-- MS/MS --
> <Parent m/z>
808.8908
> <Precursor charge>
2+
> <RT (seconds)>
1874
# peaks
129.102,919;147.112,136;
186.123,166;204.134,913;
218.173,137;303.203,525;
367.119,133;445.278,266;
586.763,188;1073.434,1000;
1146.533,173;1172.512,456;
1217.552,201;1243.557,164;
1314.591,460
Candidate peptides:
1) KAEAADEDDGAVAAVGK 0.99
PTMs: none; Calculated mass: 1615.7689 Da; Error: -1.2 ppm; Share of listed intensity explained: 95%; Bonds covered: 8 of 16; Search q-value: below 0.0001; From protein: Mitochondrial import receptor subunit TOM7-1 (LOC101253699, A0A3Q7I202); Order not shown by the fragments: K1-A4, D6-A11
Peak assignments: 129.10: y1-H2O; 147.11: y1; 186.12: y2-H2O; 204.13: y2; 303.20: y3; 445.28: y5; 586.76: b12++; 1073.43: b11; 1146.53: y12; 1172.51: b12; 1217.55: y13; 1243.56: b13; 1314.59: b14

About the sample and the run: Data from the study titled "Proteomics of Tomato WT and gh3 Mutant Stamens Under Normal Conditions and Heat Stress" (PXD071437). This one is from Solanum lycopersicum. The protein sample was treated with trypsin for digestion. Instrument = Q Exactive.